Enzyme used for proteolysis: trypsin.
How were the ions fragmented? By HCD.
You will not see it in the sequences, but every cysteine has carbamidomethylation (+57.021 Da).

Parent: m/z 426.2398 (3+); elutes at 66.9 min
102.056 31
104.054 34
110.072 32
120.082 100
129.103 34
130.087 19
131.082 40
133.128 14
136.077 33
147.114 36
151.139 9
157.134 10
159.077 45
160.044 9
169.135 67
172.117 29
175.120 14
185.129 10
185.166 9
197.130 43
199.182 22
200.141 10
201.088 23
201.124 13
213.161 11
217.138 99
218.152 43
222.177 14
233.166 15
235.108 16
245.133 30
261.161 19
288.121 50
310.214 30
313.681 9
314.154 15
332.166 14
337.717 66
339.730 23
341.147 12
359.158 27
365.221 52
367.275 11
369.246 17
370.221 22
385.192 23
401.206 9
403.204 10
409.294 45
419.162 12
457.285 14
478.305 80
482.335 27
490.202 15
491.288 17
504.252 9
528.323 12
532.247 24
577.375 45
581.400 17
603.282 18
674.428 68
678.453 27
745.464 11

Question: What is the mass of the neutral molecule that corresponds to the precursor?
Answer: Result 1275.698 Da; calc: (m/z − 1.00728) × 3.

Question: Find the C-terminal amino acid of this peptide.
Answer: It is lysine (K).

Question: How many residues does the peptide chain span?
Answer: Residue count: 12.

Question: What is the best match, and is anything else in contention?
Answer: MISAEAPVLFAK - 99%

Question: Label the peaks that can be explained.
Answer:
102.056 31 Imm-E
104.054 34 Imm-M
110.072 32 ?
120.082 100 Imm-F
129.103 34 y_1-H2O
130.087 19 y_1-NH3
131.082 40 int SA-CO
133.128 14 ?
136.077 33 ?
147.114 36 y_1
151.139 9 ?
157.134 10 ?
159.077 45 int SA
160.044 9 ?
169.135 67 int PV-CO
172.117 29 ?
175.120 14 ?
185.129 10 ?
185.166 9 int VL-CO
197.130 43 int PV
199.182 22 ?
200.141 10 y_2-H2O
201.088 23 int AE
201.124 13 y_2-NH3
213.161 11 int VL
217.138 99 a_2
218.152 43 y_2
222.177 14 ?
233.166 15 int LF-CO
235.108 16 ?
245.133 30 b_2
261.161 19 int LF
288.121 50 int SAE
310.214 30 int PVL
313.681 9 ?
314.154 15 b_3-H2O
332.166 14 b_3
337.717 66 y_6++
339.730 23 ?
341.147 12 ?
359.158 27 int SAEA
365.221 52 y_3
367.275 11 ?
369.246 17 ?
370.221 22 ?
385.192 23 b_4-H2O
401.206 9 int ISAE
403.204 10 b_4
409.294 45 ?
419.162 12 ?
457.285 14 int PVLF
478.305 80 y_4
482.335 27 ?
490.202 15 ?
491.288 17 ?
504.252 9 a_5
528.323 12 int PVLFA
532.247 24 b_5
577.375 45 y_5
581.400 17 ?
603.282 18 b_6
674.428 68 y_6
678.453 27 ?
745.464 11 y_7